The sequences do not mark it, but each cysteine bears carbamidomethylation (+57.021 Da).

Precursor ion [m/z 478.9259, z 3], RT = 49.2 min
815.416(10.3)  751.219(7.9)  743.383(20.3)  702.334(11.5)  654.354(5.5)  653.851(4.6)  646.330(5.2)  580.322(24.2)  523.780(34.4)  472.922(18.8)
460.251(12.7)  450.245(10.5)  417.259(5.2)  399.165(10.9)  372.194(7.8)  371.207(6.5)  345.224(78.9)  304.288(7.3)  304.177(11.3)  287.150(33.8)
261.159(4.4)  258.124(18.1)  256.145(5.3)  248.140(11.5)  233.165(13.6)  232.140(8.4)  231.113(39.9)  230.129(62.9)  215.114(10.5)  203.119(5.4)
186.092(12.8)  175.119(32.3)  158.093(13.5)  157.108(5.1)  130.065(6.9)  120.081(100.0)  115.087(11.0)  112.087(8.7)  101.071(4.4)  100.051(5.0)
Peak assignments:
175.12  y1 +R
232.14  y2 +G
345.22  y3 +I
460.25  y4 +D
646.33  y5 +W
743.38  y6 +P
372.19  y6(2+)
450.25  y7(2+) +R
523.78  y8(2+) +F
580.32  y9(2+) +L
653.85  y10(2+) +F
157.11  y1-H2O
158.09  y1-NH3
215.11  y2-NH3
258.12  b2-H2O
371.21  b3-H2O
101.07  a1
248.14  a2
472.92  parent-H2O(3+)
233.17  internal FL-CO
261.16  internal FL
304.18  internal FR
399.17  internal PWD
417.26  internal LFR
112.09  Imm-R-NH3
120.08  Imm-F
654.35  y10(2+) iso1
ID: QFLFRPWDIGR
Posterior probability: 99%
Chemical formula: C69H99N19O15
Calculated monoisotopic mass: 1433.7568 Da
Precursor error: -0.6 ppm
Bonds covered: 10 of 10
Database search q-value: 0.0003
Order not fixed by the main ion series: none

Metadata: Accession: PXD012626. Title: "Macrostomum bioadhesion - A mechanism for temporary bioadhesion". The sample comes from Macrostomum lignano. Footprint, tail tissue or PNA pull-down proteins reduced (DTT), alkylated (iodoacetamide), digested with trypsin, chymotrypsin, V8, LysC or LysN, ZipTip C18 cleanup; nano-HPLC C18 column coupled to Q Exactive. Recorded for this sample: strain: DV1. The digestion used trypsin. Mass spectrometer Q Exactive, fragmentation HCD.